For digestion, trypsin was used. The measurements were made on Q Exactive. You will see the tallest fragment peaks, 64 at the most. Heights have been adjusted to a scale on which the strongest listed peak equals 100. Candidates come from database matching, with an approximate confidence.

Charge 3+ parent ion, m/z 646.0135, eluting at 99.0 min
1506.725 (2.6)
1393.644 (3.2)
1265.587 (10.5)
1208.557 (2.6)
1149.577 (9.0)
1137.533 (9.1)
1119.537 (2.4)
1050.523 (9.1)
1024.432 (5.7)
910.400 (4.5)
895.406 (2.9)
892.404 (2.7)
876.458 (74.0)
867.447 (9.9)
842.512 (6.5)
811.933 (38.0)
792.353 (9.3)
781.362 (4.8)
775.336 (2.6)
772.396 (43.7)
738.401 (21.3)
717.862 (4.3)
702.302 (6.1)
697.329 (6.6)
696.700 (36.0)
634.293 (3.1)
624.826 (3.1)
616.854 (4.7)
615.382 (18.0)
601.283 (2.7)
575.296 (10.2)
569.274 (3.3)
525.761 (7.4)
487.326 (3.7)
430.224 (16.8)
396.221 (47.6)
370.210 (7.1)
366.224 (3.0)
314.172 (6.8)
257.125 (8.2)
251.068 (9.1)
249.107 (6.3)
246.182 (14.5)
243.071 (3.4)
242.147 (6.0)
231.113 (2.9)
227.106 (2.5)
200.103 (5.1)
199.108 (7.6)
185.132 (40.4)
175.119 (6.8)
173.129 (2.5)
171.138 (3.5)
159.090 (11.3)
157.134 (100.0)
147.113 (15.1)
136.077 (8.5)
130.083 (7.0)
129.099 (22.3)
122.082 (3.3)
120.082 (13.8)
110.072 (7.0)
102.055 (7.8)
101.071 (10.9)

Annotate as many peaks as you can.
147.113 → y1 +K
246.182 → y2 +V
487.326 → y4 +QL
615.382 → y6 +GA
842.512 → y8 +NI
738.401 → y13²⁺
811.933 → y14²⁺ +F
876.458 → y15²⁺ +E
185.132 → b2 +AI
314.172 → b3 +E
1208.557 → b10
867.447 → y15-H2O²⁺
157.134 → a2
200.103 → int AQ
257.125 → int GAQ
370.210 → int IGAQ
101.071 → immonium Q
102.055 → immonium E
120.082 → immonium F

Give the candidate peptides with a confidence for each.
{"AIEFSNRFENIGAQLVK": 0.99}

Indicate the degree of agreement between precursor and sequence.
Expected m/z 646.0144; deviation -1.4 ppm.

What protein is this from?
Hsp60, putative (IBLD0021, Q3SEA5), residues 83 to 99 (shared; other genes: 2).

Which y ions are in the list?
y1, y2, y4, y6, y8, y13, y14 and y15.